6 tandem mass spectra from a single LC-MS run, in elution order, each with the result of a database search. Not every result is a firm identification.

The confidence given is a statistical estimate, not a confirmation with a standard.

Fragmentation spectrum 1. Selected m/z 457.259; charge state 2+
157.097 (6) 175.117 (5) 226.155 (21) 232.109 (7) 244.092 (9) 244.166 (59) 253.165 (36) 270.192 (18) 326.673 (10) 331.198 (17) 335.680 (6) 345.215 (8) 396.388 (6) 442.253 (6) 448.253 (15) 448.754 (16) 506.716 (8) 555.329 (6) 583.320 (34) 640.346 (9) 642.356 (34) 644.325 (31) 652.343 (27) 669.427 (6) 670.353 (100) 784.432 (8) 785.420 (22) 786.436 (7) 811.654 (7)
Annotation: 244.17 = y2 | 331.20 = y3 | 644.33 = y6 | 270.19 = b2 | 583.32 = b5 | 670.35 = b6 | 335.68 = b6++ | 226.16 = y2-H2O | 253.17 = b2-NH3 | 652.34 = b6-H2O | 326.67 = b6-H2O++ | 555.33 = a5 | 642.36 = a6 | 448.25 = parent-H2O++ | 448.75 = parent-H2O++ M+1
First choice: IRPSESPK
Chance of being right: 50%

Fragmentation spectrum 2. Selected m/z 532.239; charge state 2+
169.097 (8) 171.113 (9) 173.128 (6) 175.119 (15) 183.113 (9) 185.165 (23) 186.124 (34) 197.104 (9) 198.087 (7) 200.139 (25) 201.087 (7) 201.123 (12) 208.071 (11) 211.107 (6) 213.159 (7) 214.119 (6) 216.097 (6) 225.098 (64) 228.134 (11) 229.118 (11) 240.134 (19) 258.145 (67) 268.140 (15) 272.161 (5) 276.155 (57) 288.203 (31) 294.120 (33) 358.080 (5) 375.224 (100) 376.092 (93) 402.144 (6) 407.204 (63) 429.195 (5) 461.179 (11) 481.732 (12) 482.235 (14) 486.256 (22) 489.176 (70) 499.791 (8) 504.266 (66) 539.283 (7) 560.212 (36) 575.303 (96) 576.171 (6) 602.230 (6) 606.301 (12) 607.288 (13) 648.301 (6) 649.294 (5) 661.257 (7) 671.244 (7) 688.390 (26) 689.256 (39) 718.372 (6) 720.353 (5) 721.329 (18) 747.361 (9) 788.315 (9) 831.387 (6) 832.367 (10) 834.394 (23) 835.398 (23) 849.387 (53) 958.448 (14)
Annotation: 375.22 = y3 | 504.27 = y4 | 575.30 = y5 | 489.18 = b4 | 560.21 = b5 | 689.26 = b6 | 486.26 = y4-H2O | 671.24 = b6-H2O | 461.18 = a4 | 661.26 = a6 | 429.20 = internal-AEDL
First choice: VDC[Carbamidomethyl]NAEDLK
Chance of being right: 35%

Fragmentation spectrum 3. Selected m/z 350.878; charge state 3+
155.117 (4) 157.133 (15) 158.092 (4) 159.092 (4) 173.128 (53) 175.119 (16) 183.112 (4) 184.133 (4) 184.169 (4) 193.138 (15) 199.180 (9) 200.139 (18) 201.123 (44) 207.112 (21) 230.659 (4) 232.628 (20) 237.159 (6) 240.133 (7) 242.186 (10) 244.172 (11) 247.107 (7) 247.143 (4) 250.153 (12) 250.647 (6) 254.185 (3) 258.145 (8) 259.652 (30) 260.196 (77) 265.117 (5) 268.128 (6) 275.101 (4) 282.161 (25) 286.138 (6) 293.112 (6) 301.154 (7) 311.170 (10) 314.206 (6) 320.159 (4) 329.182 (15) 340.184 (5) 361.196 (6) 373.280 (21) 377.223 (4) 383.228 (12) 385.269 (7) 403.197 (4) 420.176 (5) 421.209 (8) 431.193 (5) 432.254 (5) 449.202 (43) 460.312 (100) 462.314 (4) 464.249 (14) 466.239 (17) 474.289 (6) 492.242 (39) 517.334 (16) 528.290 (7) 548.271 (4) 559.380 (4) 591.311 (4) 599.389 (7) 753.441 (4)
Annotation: 260.20 = y2 | 373.28 = y3 | 460.31 = y4 | 230.66 = y4++ | 559.38 = y5 | 200.14 = b2 | 329.18 = b3 | 492.24 = b4 | 591.31 = b5 | 242.19 = y2-H2O | 183.11 = b2-NH3 | 311.17 = b3-H2O | 464.25 = a4 | 314.21 = internal-SLL | 403.20 = internal-KEY-H2O | 421.21 = internal-KEY
First choice: AKEYVSLLK
Chance of being right: 95%
Theoretical neutral mass: 1049.6121 Da

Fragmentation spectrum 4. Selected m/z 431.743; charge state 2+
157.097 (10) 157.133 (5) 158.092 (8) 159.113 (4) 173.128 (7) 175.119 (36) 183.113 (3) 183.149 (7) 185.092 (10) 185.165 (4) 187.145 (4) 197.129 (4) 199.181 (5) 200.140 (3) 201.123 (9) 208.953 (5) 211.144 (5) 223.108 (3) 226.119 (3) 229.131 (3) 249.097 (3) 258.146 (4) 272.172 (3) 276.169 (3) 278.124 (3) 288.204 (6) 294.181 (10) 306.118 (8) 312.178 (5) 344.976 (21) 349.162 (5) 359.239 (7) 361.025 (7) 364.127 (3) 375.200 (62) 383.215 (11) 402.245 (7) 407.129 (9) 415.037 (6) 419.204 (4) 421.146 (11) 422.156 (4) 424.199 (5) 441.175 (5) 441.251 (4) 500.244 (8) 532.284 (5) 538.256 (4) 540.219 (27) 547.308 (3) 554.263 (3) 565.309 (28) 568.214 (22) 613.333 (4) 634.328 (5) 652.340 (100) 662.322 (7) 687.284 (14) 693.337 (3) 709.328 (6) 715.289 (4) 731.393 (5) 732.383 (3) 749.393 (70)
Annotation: 175.12 = y1 | 288.20 = y2 | 402.25 = y3 | 565.31 = y4 | 652.34 = y5 | 749.39 = y6 | 375.20 = y6++ | 211.14 = b2 | 158.09 = y1-NH3 | 634.33 = y5-H2O | 183.15 = a2 | 157.10 = internal-PS-CO | 185.09 = internal-PS
First choice: IPSYNLR
Chance of being right: 95%
Theoretical neutral mass: 861.4709 Da

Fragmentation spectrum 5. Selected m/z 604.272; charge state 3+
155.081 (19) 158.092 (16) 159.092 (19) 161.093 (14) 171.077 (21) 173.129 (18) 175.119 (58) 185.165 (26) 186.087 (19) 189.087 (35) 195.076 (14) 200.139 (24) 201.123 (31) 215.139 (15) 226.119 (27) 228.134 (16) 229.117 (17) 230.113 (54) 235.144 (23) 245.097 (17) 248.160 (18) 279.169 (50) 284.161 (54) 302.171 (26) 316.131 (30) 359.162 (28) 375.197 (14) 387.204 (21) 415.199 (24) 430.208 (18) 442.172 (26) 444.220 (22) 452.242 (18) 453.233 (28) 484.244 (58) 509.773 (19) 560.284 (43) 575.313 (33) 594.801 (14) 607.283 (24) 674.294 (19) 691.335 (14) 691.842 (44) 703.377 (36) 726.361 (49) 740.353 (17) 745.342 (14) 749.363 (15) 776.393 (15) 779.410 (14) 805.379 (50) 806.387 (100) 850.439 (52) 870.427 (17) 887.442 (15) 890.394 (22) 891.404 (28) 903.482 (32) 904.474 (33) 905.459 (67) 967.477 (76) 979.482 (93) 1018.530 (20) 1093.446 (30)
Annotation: no ion series assigned
First choice: none found

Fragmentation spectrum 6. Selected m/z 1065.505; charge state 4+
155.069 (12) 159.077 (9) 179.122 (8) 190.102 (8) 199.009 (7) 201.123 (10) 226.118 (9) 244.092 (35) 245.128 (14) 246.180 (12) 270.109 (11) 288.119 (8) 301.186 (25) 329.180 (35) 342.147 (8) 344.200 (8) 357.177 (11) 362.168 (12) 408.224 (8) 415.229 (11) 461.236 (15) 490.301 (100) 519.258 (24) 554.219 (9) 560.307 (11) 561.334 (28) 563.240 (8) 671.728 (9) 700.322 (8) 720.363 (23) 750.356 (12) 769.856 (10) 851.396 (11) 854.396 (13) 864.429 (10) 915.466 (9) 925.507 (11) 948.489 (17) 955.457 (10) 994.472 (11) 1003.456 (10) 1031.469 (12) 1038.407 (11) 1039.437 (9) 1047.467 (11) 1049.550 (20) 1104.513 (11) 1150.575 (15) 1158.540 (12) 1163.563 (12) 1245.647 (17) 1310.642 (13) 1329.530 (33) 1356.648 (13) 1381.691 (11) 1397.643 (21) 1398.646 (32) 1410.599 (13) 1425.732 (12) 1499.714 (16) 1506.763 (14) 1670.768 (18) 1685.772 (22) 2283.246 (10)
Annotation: no ion series assigned
First choice: no peptide assigned

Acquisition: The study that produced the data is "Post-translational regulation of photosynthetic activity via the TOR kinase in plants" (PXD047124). The biological material was derived from Nicotiana benthamiana. Agroinfiltrated leaves; biotin-labelled proteins enriched on streptavidin beads, or GFP-fusions immunoprecipitated with anti-GFP nanobody beads; on-bead or S-trap trypsin digestion; C18 nanoLC, Q Exactive Plus positive mode, top-10 DDA. Experimental condition: material: leaf; treatment: biotin labelling; extract: streptavidin enrichment of biotinylated proteins. Proteolysis was carried out with trypsin. Fragment ions were generated by HCD.